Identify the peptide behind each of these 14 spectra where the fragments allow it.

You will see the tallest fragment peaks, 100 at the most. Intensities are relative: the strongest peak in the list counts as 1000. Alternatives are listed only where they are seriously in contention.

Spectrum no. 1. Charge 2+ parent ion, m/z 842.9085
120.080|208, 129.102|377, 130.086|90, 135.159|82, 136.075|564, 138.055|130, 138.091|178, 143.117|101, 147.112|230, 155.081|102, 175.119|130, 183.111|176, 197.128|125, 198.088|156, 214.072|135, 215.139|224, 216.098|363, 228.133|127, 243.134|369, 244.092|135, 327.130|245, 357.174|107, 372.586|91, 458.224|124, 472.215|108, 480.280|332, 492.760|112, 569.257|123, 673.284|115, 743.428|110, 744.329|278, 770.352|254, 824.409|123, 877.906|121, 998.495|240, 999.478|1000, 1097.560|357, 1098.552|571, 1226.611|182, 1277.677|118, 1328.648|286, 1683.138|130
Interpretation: LENTEVN(deam)QFELGYK
Posterior probability: 0.75
Could also be: LENTEVNQ(deam)FELGYK, probability 0.15
The site of the modification is ambiguous.
Peak annotations, taking the likeliest candidate: {"147.112": "y1", "480.280": "y4", "999.478": "y8", "1098.552": "y9", "1328.648": "y11", "243.134": "b2", "357.174": "b3", "458.224": "b4", "129.102": "y1-H2O", "130.086": "y1-NH3", "569.257": "b5-H2O", "215.139": "a2", "198.088": "int(NT-H2O)", "216.098": "int(NT)", "244.092": "int(EN)", "120.080": "immonium F", "136.075": "immonium Y"}

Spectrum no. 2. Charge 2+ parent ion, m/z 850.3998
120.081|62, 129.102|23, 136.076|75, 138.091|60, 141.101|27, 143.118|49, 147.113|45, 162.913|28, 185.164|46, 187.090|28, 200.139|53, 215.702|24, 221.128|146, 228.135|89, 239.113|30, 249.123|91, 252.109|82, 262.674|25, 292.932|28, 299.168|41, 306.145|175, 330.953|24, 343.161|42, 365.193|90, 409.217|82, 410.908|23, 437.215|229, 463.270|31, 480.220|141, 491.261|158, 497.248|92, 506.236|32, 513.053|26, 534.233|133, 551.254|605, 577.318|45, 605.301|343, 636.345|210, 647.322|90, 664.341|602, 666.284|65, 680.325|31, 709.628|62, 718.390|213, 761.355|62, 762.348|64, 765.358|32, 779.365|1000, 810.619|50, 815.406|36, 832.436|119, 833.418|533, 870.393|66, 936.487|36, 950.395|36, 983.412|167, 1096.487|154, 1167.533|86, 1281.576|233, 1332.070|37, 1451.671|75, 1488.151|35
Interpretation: TFGINALDETS(fo)GYQR
Posterior probability: 0.70
Could also be: TFGINALDET(fo)SGYQR, probability 0.20
The site of the modification is ambiguous.
Protein match: SusC-like TonB-dependent receptor (Fjoh_0403, A5FMY7) | Organism: Flavobacterium johnsoniae
Peak annotations, taking the likeliest candidate: {"983.412": "y8", "1096.487": "y9", "1167.533": "y10", "1281.576": "y11", "1451.671": "y13", "249.123": "b2", "306.145": "b3", "832.436": "b8", "506.236": "y4-NH3", "815.406": "b8-NH3", "221.128": "a2", "120.081": "immonium F", "136.076": "immonium Y"}

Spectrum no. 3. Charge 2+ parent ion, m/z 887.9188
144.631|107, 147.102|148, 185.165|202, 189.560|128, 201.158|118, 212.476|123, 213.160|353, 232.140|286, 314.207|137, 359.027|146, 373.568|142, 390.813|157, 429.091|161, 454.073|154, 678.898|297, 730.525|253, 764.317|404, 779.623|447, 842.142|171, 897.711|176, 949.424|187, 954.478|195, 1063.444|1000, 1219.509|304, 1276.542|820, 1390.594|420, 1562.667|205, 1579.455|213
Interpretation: IVTANGGVNNANTSD(cam)DR
Posterior probability: 0.10
Could also be: IVTANGGVNNANTSDD(cam)R, probability 0.10
The site of the modification is ambiguous.
Peak annotations, taking the likeliest candidate: {"764.317": "y6", "1063.444": "y9", "1219.509": "y11", "1276.542": "y12", "1390.594": "y13", "1562.667": "y15", "213.160": "b2", "314.207": "b3", "185.165": "a2"}

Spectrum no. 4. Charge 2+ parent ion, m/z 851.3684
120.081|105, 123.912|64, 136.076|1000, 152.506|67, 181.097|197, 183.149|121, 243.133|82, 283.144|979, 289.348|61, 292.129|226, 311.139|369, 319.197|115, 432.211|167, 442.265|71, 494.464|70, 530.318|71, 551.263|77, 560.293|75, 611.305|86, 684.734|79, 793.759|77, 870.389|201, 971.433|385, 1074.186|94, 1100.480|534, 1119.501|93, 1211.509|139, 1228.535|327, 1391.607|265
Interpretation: YFYQETSD(cam)YETAK
Posterior probability: 0.70
Peak annotations: {"319.197": "y3", "611.305": "y5", "870.389": "y7", "971.433": "y8", "1100.480": "y9", "1228.535": "y10", "1391.607": "y11", "311.139": "b2", "1211.509": "y10-NH3", "283.144": "a2", "292.129": "int(YQ)", "120.081": "immonium F", "136.076": "immonium Y"}

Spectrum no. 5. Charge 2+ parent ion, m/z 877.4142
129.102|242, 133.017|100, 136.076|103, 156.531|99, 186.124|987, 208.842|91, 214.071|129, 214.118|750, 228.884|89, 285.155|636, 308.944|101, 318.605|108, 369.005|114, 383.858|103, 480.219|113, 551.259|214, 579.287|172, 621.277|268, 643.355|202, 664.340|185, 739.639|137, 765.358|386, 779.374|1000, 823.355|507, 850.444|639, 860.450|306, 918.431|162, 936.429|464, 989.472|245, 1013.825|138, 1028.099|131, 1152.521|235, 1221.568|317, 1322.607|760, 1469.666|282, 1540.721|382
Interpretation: NVAFTD(cam)ILSDGSSENK
Posterior probability: 0.40
Peak annotations: {"621.277": "y6", "823.355": "y8", "936.429": "y9", "1221.568": "y11", "1322.607": "y12", "1469.666": "y13", "1540.721": "y14", "214.118": "b2", "285.155": "b3", "129.102": "y1-H2O", "918.431": "y9-H2O", "186.124": "a2"}

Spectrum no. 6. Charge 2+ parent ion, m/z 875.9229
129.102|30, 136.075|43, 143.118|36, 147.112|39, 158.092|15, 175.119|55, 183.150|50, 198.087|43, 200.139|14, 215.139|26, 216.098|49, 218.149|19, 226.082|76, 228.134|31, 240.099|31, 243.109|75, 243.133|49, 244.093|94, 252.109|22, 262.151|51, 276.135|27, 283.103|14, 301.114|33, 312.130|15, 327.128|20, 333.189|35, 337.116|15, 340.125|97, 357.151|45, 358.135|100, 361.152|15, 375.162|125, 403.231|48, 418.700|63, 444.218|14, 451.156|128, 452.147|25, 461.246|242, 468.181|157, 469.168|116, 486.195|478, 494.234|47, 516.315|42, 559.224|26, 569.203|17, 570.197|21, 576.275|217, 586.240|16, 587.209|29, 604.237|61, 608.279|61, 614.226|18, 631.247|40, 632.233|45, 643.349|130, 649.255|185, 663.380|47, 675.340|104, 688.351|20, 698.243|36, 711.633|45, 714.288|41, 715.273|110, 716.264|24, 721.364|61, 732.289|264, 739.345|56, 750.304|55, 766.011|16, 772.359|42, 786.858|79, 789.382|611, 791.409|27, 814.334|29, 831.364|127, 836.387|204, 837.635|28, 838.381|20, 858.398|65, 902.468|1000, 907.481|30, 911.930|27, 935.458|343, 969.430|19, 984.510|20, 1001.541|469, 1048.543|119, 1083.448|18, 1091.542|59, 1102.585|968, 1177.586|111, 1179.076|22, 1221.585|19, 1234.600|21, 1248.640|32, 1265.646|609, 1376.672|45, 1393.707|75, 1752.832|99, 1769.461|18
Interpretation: (fo)-NTNQYTVLNVDQASR
Posterior probability: 0.85
Mods: formylation on the N-terminus | Formula: C72H115N23O28 | Precursor mass error: +1.7 ppm | Matched intensity: 67% | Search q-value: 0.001
Peak annotations: {"175.119": "y1", "262.151": "y2", "333.189": "y3", "461.246": "y4", "576.275": "y5", "675.340": "y6", "789.382": "y7", "902.468": "y8", "1001.541": "y9", "1102.585": "y10", "1265.646": "y11", "1393.707": "y12", "244.093": "b2", "358.135": "b3", "486.195": "b4", "649.255": "b5", "750.304": "b6", "158.092": "y1-NH3", "444.218": "y4-NH3", "772.359": "y7-NH3", "984.510": "y9-NH3", "1376.672": "y12-NH3", "688.351": "y12-H2O²⁺", "226.082": "b2-H2O", "340.125": "b3-H2O", "468.181": "b4-H2O", "469.168": "b4-NH3", "631.247": "b5-H2O", "632.233": "b5-NH3", "732.289": "b6-H2O", "831.364": "b7-H2O", "216.098": "a2", "200.139": "int(LN-CO)", "228.134": "int(LN)", "243.109": "int(NQ)", "136.075": "immonium Y"}

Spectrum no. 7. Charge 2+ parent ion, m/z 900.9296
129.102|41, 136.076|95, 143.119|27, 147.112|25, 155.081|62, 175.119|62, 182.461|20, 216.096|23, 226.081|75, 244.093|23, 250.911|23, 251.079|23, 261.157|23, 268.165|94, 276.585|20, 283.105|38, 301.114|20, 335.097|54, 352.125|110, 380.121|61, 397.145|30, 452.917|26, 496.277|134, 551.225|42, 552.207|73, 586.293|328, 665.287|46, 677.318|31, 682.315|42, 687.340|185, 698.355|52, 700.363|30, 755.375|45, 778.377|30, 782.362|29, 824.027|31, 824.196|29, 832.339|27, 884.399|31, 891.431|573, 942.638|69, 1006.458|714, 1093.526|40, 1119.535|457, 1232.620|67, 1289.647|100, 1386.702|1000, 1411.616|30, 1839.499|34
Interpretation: ENGNPGLIDGFTPE(cam)QR
Posterior probability: 0.70
Peak annotations: {"175.119": "y1", "586.293": "y4", "687.340": "y5", "891.431": "y7", "1006.458": "y8", "1119.535": "y9", "1232.620": "y10", "1289.647": "y11", "1386.702": "y12", "244.093": "b2", "301.114": "b3", "682.315": "b7", "226.081": "b2-H2O", "283.105": "b3-H2O", "397.145": "b4-H2O", "551.225": "b6-H2O", "552.207": "b6-NH3", "665.287": "b7-NH3", "778.377": "b8-NH3", "216.096": "a2", "155.081": "int(PG)", "268.165": "int(PGL)", "496.277": "int(PGLID)"}

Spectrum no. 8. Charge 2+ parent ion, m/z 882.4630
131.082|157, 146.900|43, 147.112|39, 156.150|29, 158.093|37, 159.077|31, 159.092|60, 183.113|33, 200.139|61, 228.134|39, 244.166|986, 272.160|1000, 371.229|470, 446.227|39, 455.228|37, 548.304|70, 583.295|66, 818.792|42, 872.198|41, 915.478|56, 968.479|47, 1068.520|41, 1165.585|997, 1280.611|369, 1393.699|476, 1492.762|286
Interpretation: (cam)-TLVLDPTNAYASQSVK
Posterior probability: 0.75
Peak annotations: {"147.112": "y1", "548.304": "y5", "1165.585": "y11", "583.295": "y11²⁺", "1280.611": "y12", "1393.699": "y13", "1492.762": "y14", "159.077": "b1", "272.160": "b2", "371.229": "b3", "131.082": "a1", "244.166": "a2"}

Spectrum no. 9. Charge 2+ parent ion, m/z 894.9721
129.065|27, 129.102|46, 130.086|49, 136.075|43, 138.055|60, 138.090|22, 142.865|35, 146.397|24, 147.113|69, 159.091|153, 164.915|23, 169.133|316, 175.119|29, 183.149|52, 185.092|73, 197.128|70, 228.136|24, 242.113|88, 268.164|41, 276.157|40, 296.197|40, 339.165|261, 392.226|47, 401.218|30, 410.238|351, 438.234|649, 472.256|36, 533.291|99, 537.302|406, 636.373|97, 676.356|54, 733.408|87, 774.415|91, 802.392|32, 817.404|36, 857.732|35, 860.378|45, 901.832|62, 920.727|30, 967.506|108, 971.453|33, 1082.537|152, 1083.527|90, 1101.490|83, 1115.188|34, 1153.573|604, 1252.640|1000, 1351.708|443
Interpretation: (fo)-VGGPVVVADAYSLKEEK
Posterior probability: 0.90
Mods: formylation on the N-terminus | Formula: C80H129N19O27 | Precursor mass error: -0.5 ppm | Matched intensity: 83% | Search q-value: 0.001
Peak annotations: {"147.113": "y1", "276.157": "y2", "533.291": "y4", "733.408": "y6", "967.506": "y8", "1082.537": "y9", "1153.573": "y10", "1252.640": "y11", "1351.708": "y12", "676.356": "y12²⁺", "774.415": "y14²⁺", "185.092": "b2", "242.113": "b3", "339.165": "b4", "438.234": "b5", "537.302": "b6", "636.373": "b7", "129.102": "y1-H2O", "130.086": "y1-NH3", "410.238": "a5", "169.133": "int(PV-CO)", "197.128": "int(PV)", "296.197": "int(PVV)", "136.075": "immonium Y"}

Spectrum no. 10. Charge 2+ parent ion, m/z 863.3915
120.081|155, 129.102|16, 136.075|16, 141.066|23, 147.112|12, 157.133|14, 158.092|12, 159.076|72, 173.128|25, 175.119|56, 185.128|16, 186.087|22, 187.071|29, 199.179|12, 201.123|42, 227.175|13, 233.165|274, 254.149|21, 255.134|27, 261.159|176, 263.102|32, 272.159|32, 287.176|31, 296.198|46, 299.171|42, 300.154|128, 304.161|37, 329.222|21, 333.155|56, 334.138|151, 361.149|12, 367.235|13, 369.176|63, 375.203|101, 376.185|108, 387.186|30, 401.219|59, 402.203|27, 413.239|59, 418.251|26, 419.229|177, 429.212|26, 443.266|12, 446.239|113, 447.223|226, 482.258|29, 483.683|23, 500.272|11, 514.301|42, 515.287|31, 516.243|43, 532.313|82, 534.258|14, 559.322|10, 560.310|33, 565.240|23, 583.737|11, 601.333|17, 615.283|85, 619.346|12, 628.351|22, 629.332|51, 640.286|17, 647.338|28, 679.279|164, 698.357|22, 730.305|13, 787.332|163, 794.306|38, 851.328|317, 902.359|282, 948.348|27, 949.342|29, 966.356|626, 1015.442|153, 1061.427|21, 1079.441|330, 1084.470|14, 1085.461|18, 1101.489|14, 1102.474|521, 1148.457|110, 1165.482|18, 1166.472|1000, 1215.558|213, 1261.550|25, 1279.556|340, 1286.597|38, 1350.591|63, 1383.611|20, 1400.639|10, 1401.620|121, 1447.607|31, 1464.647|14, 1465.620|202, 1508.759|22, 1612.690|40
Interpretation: IFN(deam)AISLN(deam)GDNM(ox)NER
Posterior probability: 0.99
Mods: deamidation on N3, deamidation on N8 and oxidation on M12 | Formula: C71H112N20O28S | Precursor mass error: +0.5 ppm | Matched intensity: 85% | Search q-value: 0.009 | Protein match: Conserved repeat domain protein (Fjoh_3952, A5FCV7) | Organism: Flavobacterium johnsoniae
Peak annotations: {"175.119": "y1", "304.161": "y2", "565.240": "y4", "679.279": "y5", "794.306": "y6", "851.328": "y7", "966.356": "y8", "483.683": "y8²⁺", "1079.441": "y9", "1166.472": "y10", "583.737": "y10²⁺", "1279.556": "y11", "640.286": "y11²⁺", "1350.591": "y12", "1465.620": "y13", "1612.690": "y14", "261.159": "b2", "376.185": "b3", "447.223": "b4", "560.310": "b5", "647.338": "b6", "158.092": "y1-NH3", "615.283": "y5-CH4SO", "730.305": "y6-CH4SO", "787.332": "y7-CH4SO", "902.359": "y8-CH4SO", "948.348": "y8-H2O", "1015.442": "y9-CH4SO", "1061.427": "y9-H2O", "1102.474": "y10-CH4SO", "1148.457": "y10-H2O", "1215.558": "y11-CH4SO", "1261.550": "y11-H2O", "1286.597": "y12-CH4SO", "1401.620": "y13-CH4SO", "1447.607": "y13-H2O", "429.212": "b4-H2O", "629.332": "b6-H2O", "233.165": "a2", "419.229": "a4", "532.313": "a5", "619.346": "a6", "157.133": "int(AI-CO)", "159.076": "int(N(deam)A-CO)", "173.128": "int(IS-CO)", "185.128": "int(AI)", "187.071": "int(N(deam)A)", "201.123": "int(IS)", "254.149": "int(AIS-H2O)", "263.102": "int(FN(deam))", "272.159": "int(AIS)", "300.154": "int(N(deam)AI)", "334.138": "int(FN(deam)A)", "387.186": "int(N(deam)AIS)", "120.081": "immonium F"}

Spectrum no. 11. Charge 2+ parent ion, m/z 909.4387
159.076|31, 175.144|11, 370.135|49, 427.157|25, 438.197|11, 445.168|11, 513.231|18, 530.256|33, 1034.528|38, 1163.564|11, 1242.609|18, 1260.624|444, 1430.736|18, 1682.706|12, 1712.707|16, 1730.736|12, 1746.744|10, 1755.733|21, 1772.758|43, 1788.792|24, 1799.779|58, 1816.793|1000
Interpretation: (cam)-ESNGLPEGTYYYIVR
Posterior probability: 0.20
Could also be: E(cam)SNGLPEGTYYYIVR, probability 0.15
The site of the modification is ambiguous.
Peak annotations, taking the likeliest candidate: {"1034.528": "y8", "1163.564": "y9", "1260.624": "y10", "1430.736": "y12", "445.168": "b4", "1242.609": "y10-H2O", "370.135": "b3-H2O", "427.157": "b4-H2O", "159.076": "a1"}

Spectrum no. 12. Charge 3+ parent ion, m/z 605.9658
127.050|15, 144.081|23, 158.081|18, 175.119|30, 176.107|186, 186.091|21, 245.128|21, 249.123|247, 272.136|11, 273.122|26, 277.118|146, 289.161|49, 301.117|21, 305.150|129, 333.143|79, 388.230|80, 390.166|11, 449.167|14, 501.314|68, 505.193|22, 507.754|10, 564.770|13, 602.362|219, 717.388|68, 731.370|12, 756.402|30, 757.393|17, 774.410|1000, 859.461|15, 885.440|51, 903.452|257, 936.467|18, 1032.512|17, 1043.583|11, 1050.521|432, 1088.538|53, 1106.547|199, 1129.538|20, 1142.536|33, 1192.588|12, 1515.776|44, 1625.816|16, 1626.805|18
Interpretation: GDQSD(cam)NVALKDNDVIR
Posterior probability: 0.35
Peak annotations: {"175.119": "y1", "731.370": "y6", "859.461": "y7", "1043.583": "y9", "1515.776": "y13", "301.117": "b3", "1625.816": "y14-H2O", "1626.805": "y14-NH3", "273.122": "a3"}

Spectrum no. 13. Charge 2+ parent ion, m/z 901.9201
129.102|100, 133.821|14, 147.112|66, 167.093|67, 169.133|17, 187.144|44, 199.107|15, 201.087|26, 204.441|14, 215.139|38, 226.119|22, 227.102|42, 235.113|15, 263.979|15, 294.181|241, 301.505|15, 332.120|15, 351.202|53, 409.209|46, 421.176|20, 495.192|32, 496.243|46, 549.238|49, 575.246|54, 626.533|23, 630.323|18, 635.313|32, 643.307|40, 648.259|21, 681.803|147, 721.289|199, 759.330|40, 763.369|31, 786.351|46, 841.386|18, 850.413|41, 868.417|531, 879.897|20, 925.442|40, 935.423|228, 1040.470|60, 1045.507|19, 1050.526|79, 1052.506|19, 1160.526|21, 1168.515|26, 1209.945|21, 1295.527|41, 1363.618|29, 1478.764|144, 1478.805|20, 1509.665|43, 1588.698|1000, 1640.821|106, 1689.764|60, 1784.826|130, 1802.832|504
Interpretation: LTPEH(cam)QGDPQFSDFK
Posterior probability: 0.75
Peak annotations: {"147.112": "y1", "294.181": "y2", "409.209": "y3", "496.243": "y4", "643.307": "y5", "868.417": "y7", "1040.470": "y9", "1168.515": "y10", "681.803": "y11²⁺", "1588.698": "y13", "1689.764": "y14", "215.139": "b2", "635.313": "b5", "763.369": "b6", "935.423": "b8", "1160.526": "b10", "1509.665": "b13", "129.102": "y1-H2O", "850.413": "y7-H2O", "786.351": "y13-NH3²⁺", "187.144": "a2", "1802.832": "precursor", "199.107": "int(TP)", "226.119": "int(PQ)", "227.102": "int(PE)", "495.192": "int(H(cam)QGD)", "549.238": "int(PEH(cam)Q)", "575.246": "int(PQFSD)", "721.289": "int(PEH(cam)QGD)"}

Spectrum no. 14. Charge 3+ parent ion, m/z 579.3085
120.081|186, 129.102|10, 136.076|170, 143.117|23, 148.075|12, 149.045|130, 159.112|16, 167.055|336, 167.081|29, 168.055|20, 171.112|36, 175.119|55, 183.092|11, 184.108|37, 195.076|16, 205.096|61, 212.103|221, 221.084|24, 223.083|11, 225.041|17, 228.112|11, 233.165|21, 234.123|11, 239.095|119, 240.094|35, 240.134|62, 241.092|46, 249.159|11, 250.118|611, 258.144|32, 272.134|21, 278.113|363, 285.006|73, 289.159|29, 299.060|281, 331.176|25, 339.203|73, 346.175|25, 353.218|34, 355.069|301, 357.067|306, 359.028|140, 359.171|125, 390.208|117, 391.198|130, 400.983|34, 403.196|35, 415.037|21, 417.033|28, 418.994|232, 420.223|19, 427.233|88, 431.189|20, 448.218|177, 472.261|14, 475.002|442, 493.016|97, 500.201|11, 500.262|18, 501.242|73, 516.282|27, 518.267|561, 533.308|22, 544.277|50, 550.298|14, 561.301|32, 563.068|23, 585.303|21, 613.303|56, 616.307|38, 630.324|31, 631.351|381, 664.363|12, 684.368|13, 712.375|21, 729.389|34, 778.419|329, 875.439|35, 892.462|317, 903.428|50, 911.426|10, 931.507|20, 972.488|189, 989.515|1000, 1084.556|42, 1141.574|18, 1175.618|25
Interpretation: (cam)-GYIGLSVPNFIQTNR
Posterior probability: 0.70
Peak annotations: {"175.119": "y1", "289.159": "y2", "390.208": "y3", "518.267": "y4", "631.351": "y5", "778.419": "y6", "892.462": "y7", "989.515": "y8", "1175.618": "y10", "278.113": "b2", "391.198": "b3", "448.218": "b4", "561.301": "b5", "272.134": "y2-NH3", "500.262": "y4-H2O", "501.242": "y4-NH3", "875.439": "y7-NH3", "972.488": "y8-NH3", "664.363": "y12-H2O²⁺", "630.324": "b6-H2O", "729.389": "b7-H2O", "250.118": "a2", "420.223": "a4", "533.308": "a5", "143.117": "int(IG-CO)", "171.112": "int(IG)", "184.108": "int(PN-CO)", "212.103": "int(PN)", "240.134": "int(GLS-H2O)", "258.144": "int(GLS)", "359.171": "int(PNF)", "120.081": "immonium F", "136.076": "immonium Y"}

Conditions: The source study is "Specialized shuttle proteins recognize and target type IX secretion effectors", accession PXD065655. Material from Flavobacterium johnsoniae was analysed. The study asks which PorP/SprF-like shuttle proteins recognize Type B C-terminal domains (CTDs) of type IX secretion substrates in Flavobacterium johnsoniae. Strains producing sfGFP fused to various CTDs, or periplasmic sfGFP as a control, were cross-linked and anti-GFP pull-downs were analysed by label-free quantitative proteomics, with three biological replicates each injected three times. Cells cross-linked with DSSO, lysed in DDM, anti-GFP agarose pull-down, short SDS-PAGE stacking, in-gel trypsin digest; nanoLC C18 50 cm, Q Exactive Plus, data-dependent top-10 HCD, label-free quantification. Peptides were generated by digestion with trypsin. The experiment used Q Exactive Plus as its mass spectrometer. The software merged each recognised isotope cluster into one peak at charge 1.